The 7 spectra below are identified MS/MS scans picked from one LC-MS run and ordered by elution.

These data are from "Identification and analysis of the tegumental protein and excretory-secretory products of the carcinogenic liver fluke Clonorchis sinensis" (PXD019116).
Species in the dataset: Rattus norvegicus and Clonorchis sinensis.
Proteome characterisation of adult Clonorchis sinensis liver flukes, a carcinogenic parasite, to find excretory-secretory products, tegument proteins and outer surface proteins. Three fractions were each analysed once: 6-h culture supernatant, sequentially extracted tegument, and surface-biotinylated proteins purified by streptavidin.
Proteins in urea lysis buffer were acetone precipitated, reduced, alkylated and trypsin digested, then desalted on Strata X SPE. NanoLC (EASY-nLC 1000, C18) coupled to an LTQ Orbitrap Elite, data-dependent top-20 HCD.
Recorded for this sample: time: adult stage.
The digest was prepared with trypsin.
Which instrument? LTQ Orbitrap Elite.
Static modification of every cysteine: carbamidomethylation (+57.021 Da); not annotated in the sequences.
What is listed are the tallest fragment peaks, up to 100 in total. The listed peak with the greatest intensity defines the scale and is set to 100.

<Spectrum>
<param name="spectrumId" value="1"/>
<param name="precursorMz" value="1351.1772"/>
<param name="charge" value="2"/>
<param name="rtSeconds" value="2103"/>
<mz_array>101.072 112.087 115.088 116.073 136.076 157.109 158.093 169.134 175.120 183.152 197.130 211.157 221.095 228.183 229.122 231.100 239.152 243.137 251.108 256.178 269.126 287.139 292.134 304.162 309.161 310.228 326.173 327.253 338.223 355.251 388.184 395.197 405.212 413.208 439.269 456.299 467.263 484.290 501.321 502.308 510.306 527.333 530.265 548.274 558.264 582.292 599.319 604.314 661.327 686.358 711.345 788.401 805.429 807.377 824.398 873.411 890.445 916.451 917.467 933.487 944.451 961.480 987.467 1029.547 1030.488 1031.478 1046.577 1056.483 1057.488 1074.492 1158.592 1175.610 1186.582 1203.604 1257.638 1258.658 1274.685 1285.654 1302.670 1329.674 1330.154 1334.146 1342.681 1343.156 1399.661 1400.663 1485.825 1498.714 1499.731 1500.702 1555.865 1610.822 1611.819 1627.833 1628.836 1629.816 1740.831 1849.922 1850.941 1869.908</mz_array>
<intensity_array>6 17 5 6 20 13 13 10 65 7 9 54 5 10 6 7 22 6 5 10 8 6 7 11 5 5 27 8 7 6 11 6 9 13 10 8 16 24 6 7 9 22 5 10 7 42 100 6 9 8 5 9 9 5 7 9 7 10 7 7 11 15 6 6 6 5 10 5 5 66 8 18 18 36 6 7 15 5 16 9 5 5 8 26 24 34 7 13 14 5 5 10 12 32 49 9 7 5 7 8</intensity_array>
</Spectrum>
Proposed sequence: RVVEDSFGAIEVPLDSYYGAQTER
Chance of being right: 99%
Alternative assignments: none found
Modifications: none | Precursor mass error: +13.6 ppm | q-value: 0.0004 | Protein match: fumarate hydratase (CSKR_110661, A0A419PP94) | Organism: Clonorchis sinensis
Fragment matches:
101.072 → imm. Q
112.087 → imm. R-NH3
136.076 → imm. Y
157.109 → y1-H2O
158.093 → y1-NH3
169.134 → internal VP-CO
175.120 → y1
197.130 → internal VP
221.095 → internal YG
228.183 → a2
231.100 → internal TE
239.152 → b2-NH3
243.137 → internal IE
256.178 → b2
287.139 → y2-NH3
304.162 → y2
326.173 → internal EVP
327.253 → a3
338.223 → b3-NH3
355.251 → b3
388.184 → y3-NH3
405.212 → y3
413.208 → internal PLDS
456.299 → a4
467.263 → b4-NH3
484.290 → b4
582.292 → b5-NH3
599.319 → b5
604.314 → y5
661.327 → y6
686.358 → b6
805.429 → b15-H2O^2
807.377 → y7-NH3
824.398 → y7
873.411 → b8-NH3
890.445 → b8
933.487 → a9
944.451 → b9-NH3
961.480 → b9
987.467 → y8
1056.483 → y9-H2O
1057.488 → y9-H2O 13C
1074.492 → y9
1175.610 → a11
1186.582 → b11-NH3
1203.604 → b11
1274.685 → a12
1285.654 → b12-NH3
1302.670 → b12
1399.661 → y12
1400.663 → y12 13C
1498.714 → y13
1610.822 → b15-NH3
1611.819 → b15-NH3 13C
1627.833 → b15
1628.836 → b15 13C
1740.831 → y15

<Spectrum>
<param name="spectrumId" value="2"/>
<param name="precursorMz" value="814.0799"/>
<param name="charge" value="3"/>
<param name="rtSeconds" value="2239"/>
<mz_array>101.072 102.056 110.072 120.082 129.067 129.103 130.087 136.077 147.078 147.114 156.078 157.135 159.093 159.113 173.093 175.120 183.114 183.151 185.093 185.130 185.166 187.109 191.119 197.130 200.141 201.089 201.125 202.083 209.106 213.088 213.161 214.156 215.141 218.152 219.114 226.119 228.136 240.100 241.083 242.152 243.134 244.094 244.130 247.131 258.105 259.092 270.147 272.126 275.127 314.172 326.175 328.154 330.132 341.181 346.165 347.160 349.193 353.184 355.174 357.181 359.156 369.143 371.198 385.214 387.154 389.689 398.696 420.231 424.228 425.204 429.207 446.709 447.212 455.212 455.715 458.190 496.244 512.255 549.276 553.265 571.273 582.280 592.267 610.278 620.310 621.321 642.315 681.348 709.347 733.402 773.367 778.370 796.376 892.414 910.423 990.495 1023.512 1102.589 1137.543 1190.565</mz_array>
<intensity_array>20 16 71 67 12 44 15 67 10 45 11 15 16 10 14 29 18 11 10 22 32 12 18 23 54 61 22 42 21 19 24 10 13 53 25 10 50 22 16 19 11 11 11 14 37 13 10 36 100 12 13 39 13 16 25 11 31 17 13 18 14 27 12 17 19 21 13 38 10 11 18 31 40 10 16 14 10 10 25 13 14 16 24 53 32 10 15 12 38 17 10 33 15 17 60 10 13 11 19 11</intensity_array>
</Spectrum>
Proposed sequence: HHATYVSNLNIAEEQLAEAMAK
Chance of being right: 99%
Alternative assignments: none found
Modifications: none | Precursor mass error: +13.4 ppm | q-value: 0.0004 | Protein match: Superoxide dismutase (CSKR_108764, Q6Q2Z4) | Organism: Clonorchis sinensis
Fragment matches:
101.072 → imm. Q
102.056 → imm. E
110.072 → imm. H
129.103 → y1-H2O
130.087 → y1-NH3
136.077 → imm. Y
147.114 → y1
157.135 → internal IA-CO
159.113 → internal VS-CO
173.093 → internal AT
185.130 → internal IA
187.109 → internal VS
200.141 → y2-H2O
201.089 → internal AE
201.125 → y2-NH3
202.083 → internal SN
209.106 → internal HA
214.156 → internal QL-CO
218.152 → y2
228.136 → internal NL
242.152 → internal QL
247.131 → a2
272.126 → internal AEA
275.127 → b2
314.172 → internal IAE
328.154 → b3-H2O
330.132 → internal AEE
346.165 → b3
349.193 → y3
355.174 → b6^2
369.143 → internal EEQ-H2O
385.214 → internal LAEA
387.154 → internal EEQ
389.689 → b7-H2O^2
398.696 → b7^2
420.231 → y4
429.207 → b4-H2O
446.709 → b8-H2O^2
447.212 → b4
455.715 → b8^2
458.190 → internal AEEQ
512.255 → b9^2
549.276 → y5
582.280 → a5
592.267 → b5-H2O
610.278 → b5
620.310 → y6
681.348 → a6
709.347 → b6
733.402 → y7
778.370 → b7-H2O
796.376 → b7
892.414 → b8-H2O
910.423 → b8
990.495 → y9
1023.512 → b9
1137.543 → b10
1190.565 → y11

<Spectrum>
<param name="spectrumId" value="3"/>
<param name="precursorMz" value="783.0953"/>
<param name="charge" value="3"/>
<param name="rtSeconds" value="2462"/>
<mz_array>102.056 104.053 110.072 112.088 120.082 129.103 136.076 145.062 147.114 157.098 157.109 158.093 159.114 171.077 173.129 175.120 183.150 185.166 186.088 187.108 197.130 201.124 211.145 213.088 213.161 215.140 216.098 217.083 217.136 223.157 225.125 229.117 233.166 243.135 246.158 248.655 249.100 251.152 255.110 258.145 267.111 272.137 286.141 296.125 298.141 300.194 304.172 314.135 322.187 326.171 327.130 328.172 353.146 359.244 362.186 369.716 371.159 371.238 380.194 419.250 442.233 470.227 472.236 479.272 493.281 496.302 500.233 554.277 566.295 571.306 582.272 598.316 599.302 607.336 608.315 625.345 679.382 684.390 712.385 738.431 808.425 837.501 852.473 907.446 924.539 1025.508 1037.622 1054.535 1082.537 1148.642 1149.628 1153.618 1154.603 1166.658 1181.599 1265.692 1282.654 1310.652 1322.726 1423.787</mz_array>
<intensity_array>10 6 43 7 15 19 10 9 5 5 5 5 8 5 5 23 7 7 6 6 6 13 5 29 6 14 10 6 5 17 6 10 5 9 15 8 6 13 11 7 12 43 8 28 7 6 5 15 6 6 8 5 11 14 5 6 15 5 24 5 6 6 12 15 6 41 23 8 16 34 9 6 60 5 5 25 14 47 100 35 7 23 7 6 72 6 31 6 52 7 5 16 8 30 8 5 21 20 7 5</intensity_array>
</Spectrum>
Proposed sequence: RDPMVLPDTGVEISVLEHIAR
Chance of being right: 99%
Alternative assignments: none found
Modifications: none | Precursor mass error: +11.7 ppm | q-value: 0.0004
Fragment matches:
102.056 → imm. E
104.053 → imm. M
110.072 → imm. H
112.088 → imm. R-NH3
129.103 → internal GV-CO
157.098 → internal GV
157.109 → y1-H2O
158.093 → y1-NH3
159.114 → internal SV-CO
173.129 → internal IS-CO
175.120 → y1
183.150 → internal LP-CO
185.166 → internal VL-CO
187.108 → internal SV
201.124 → internal IS
211.145 → internal LP
213.088 → internal DP
213.161 → internal VL
215.140 → internal EI-CO
217.083 → internal DT
223.157 → internal HI-CO
225.125 → internal EI-H2O
243.135 → internal EI
246.158 → y2
248.655 → y4^2
249.100 → internal EH-H2O
251.152 → internal HI
255.110 → b2-NH3
258.145 → internal TGV
267.111 → internal EH
272.137 → b2
286.141 → internal GVE
296.125 → internal PDT-H2O
300.194 → internal ISV
304.172 → y5-H2O^2
314.135 → internal PDT
322.187 → internal HIA
326.171 → internal LPD
328.172 → internal PMV
359.244 → y3
362.186 → internal LEH-H2O
369.716 → y6^2
371.159 → internal PDTG
380.194 → internal LEH
419.250 → y7^2
470.227 → internal PDTGV
472.236 → a4
479.272 → y4-NH3
493.281 → internal LEHI
496.302 → y4
500.233 → b4
571.306 → a5
582.272 → b5-NH3
599.302 → b5
607.336 → y5-H2O
608.315 → y5-NH3
625.345 → y5
684.390 → a6
712.385 → b6
738.431 → y6
837.501 → y7
907.446 → b8-NH3
924.539 → y8
1025.508 → b9
1037.622 → y9
1054.535 → a10
1082.537 → b10
1148.642 → y10-H2O
1149.628 → y10-NH3
1153.618 → a11
1166.658 → y10
1181.599 → b11
1282.654 → a12
1310.652 → b12
1423.787 → y13

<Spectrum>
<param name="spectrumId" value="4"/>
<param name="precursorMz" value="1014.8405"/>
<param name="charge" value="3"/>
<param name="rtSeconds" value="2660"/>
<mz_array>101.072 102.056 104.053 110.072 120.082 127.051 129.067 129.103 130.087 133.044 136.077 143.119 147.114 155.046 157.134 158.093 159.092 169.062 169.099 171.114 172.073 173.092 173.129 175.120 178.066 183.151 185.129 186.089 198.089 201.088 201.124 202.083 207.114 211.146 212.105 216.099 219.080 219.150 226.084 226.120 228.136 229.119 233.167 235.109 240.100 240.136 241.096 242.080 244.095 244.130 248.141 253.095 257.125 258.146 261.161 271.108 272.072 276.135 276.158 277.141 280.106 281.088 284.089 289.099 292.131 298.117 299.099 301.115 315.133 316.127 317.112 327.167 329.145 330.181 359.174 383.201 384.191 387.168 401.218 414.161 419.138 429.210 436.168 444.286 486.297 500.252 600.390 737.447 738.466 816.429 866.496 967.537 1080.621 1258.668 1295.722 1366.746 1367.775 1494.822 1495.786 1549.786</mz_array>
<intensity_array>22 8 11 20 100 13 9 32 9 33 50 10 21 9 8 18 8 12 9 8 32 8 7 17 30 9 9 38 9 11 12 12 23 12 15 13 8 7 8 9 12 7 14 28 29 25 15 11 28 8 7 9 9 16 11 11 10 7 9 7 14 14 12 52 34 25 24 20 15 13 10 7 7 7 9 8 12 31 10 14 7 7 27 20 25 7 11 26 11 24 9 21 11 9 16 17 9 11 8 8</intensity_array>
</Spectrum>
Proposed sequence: GNSGICQFINEAEQQASQLTEHRPSIK
Chance of being right: 99%
Alternative assignments: none found
Modifications: only the fixed ones | Precursor mass error: +12.2 ppm | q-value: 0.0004
Fragment matches:
101.072 → imm. Q
102.056 → imm. E
110.072 → imm. H
120.082 → imm. F
129.103 → y1-H2O
130.087 → y1-NH3
133.044 → imm. C(cam)
147.114 → y1
155.046 → b2-NH3
172.073 → b2
240.136 → internal SGI-H2O
241.096 → b3-H2O
242.080 → b3-NH3
258.146 → internal SGI
298.117 → b4-H2O
299.099 → b4-NH3
315.133 → internal NEA
316.127 → b4
329.145 → internal AEQ
401.218 → a5
429.210 → b5
436.168 → internal CQF
444.286 → y4
600.390 → y5
737.447 → y6
866.496 → y7
967.537 → y8
1080.621 → y9
1295.722 → y11
1366.746 → y12
1494.822 → y13

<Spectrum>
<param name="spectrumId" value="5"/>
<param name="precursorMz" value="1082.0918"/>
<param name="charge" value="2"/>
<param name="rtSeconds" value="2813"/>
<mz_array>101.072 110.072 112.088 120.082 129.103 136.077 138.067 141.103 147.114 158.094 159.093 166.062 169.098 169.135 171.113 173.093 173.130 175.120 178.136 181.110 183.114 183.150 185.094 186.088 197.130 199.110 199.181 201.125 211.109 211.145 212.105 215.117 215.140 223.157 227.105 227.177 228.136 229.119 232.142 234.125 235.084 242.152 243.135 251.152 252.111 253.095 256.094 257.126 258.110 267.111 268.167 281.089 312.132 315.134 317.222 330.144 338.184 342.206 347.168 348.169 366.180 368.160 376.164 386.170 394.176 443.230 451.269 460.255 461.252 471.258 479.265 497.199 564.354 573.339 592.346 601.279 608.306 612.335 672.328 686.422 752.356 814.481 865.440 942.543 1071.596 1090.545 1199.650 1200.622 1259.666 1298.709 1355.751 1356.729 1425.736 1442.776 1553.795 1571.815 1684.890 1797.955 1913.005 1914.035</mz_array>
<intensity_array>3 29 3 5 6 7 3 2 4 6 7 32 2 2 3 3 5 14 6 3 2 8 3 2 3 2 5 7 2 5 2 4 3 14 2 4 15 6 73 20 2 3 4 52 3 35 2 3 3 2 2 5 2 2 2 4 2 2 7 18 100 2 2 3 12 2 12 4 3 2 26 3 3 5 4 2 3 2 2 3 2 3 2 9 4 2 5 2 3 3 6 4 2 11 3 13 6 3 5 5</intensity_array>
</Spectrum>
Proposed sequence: IHDLIESGVQEGAQLLLDGR
Chance of being right: 99%
Alternative assignments: none found
Modifications: none | Precursor mass error: +16.6 ppm | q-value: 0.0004 | Protein match: methylmalonate-semialdehyde dehydrogenase (CoA acylating) (CLF_107836, G7YR22) | Organism: Clonorchis sinensis
Fragment matches:
101.072 → imm. Q
110.072 → imm. H
112.088 → imm. R-NH3
158.094 → y1-NH3
175.120 → y1
199.181 → internal LI-CO
201.125 → internal DL-CO
215.117 → y2-NH3
215.140 → internal IE-CO
223.157 → a2
227.177 → internal LI
228.136 → internal VQ
229.119 → internal DL
232.142 → y2
242.152 → internal QL
243.135 → internal IE
251.152 → b2
253.095 → internal HD
257.126 → internal GAQ
258.110 → internal QE
315.134 → internal QEG
330.144 → y3-NH3
338.184 → a3
342.206 → internal DLI
347.168 → y3
348.169 → b3-H2O
366.180 → b3
386.170 → internal QEGA
443.230 → y4-NH3
451.269 → a4
460.255 → y4
461.252 → b4-H2O
479.265 → b4
564.354 → a5
573.339 → y5
592.346 → b5
686.422 → y6
814.481 → y7
865.440 → b8
942.543 → y9
1071.596 → y10
1199.650 → y11
1298.709 → y12
1355.751 → y13
1425.736 → y14-NH3
1442.776 → y14
1553.795 → y15-H2O
1571.815 → y15
1684.890 → y16
1797.955 → y17
1913.005 → y18
1914.035 → b18-H2O

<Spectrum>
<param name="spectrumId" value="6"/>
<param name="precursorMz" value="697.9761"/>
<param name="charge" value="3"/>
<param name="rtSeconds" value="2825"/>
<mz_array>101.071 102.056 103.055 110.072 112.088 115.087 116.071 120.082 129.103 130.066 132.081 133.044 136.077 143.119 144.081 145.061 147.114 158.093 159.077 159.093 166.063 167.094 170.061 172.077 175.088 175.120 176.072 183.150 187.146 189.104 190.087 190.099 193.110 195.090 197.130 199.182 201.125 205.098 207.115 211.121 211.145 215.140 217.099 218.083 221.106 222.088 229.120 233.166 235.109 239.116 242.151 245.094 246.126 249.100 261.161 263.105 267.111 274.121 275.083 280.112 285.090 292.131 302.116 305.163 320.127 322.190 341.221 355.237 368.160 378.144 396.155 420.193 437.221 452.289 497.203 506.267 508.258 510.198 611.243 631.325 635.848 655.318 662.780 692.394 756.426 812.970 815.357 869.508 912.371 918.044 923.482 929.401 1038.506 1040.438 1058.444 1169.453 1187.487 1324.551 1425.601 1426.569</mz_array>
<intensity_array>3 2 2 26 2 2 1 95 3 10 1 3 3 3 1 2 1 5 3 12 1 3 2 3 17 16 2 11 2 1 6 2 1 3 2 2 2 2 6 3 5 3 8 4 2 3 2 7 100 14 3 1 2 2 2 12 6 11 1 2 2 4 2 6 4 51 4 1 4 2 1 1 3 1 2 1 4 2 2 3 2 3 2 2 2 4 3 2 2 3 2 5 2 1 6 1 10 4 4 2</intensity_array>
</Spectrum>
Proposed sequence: DFGSFITHEENCFADFR
Chance of being right: 99%
Alternative assignments: none found
Modifications: only the fixed ones | Precursor mass error: +13.0 ppm | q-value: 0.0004 | Protein match: Dynein light chain 1, cytoplasmic (CSKR_102063, A0A3R7GVD7) | Organism: Clonorchis sinensis
Fragment matches:
102.056 → imm. E
110.072 → imm. H
112.088 → imm. R-NH3
120.082 → imm. F
133.044 → imm. C(cam)
145.061 → internal GS
158.093 → y1-NH3
175.120 → y1
187.146 → internal IT-CO
197.130 → internal IT-H2O
205.098 → internal FG
211.121 → internal TH-CO
215.140 → internal IT
221.106 → internal TH-H2O
233.166 → internal FI-CO
235.109 → a2
239.116 → internal TH
245.094 → b2-H2O
249.100 → internal HE-H2O
261.161 → internal FI
263.105 → b2
267.111 → internal HE
275.083 → internal NC
292.131 → a3
302.116 → b3-H2O
305.163 → y2-NH3
320.127 → b3
322.190 → y2
368.160 → internal THE
378.144 → internal HEE-H2O
396.155 → internal HEE
420.193 → y3-NH3
437.221 → y3
497.203 → internal THEE
508.258 → y4
510.198 → internal HEEN
662.780 → y10^2
815.357 → y6
912.371 → y7-NH3
929.401 → y7
1040.438 → y8-H2O
1058.444 → y8
1187.487 → y9
1324.551 → y10
1425.601 → y11

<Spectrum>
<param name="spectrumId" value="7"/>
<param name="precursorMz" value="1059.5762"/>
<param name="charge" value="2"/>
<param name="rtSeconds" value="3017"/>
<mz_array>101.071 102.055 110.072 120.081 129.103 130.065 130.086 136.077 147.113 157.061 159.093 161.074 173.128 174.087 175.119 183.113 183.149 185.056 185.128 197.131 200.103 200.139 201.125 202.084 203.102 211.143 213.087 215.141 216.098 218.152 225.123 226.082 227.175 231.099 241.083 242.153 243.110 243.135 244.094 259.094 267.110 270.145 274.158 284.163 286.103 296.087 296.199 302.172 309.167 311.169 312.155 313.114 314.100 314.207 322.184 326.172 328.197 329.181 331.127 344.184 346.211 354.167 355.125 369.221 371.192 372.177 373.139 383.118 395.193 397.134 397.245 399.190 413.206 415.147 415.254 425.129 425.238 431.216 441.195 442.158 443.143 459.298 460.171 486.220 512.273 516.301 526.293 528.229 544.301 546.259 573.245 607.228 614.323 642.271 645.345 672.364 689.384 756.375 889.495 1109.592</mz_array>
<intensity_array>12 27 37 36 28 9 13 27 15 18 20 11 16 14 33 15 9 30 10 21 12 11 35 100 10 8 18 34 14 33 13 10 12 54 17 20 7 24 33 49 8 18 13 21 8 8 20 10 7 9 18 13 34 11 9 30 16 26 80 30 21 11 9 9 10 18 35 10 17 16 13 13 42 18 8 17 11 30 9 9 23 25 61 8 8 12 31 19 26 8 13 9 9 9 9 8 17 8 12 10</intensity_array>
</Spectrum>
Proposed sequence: SNEELLSLTELSLTELQAK
Chance of being right: 99%
Alternative assignments: none found
Modifications: none | Precursor mass error: +13.0 ppm | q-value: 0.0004
Fragment matches:
101.071 → imm. Q
102.055 → imm. E
129.103 → y1-H2O
130.086 → y1-NH3
147.113 → y1
174.087 → a2
185.056 → b2-NH3
200.139 → y2-H2O
201.125 → y2-NH3
202.084 → b2
218.152 → y2
284.163 → internal SLT-H2O
302.172 → internal SLT
313.114 → b3-H2O
314.100 → b3-NH3
326.172 → internal LTE-H2O
329.181 → y3-NH3
331.127 → b3
344.184 → internal LTE
346.211 → y3
354.167 → internal EEL-H2O
355.125 → internal NEE-H2O
371.192 → internal ELQ
372.177 → internal EEL
373.139 → internal NEE
431.216 → internal SLTE
442.158 → b4-H2O
443.143 → b4-NH3
459.298 → y4
460.171 → b4
486.220 → internal NEEL
573.245 → b5
672.364 → y6-NH3
689.384 → y6
889.495 → y8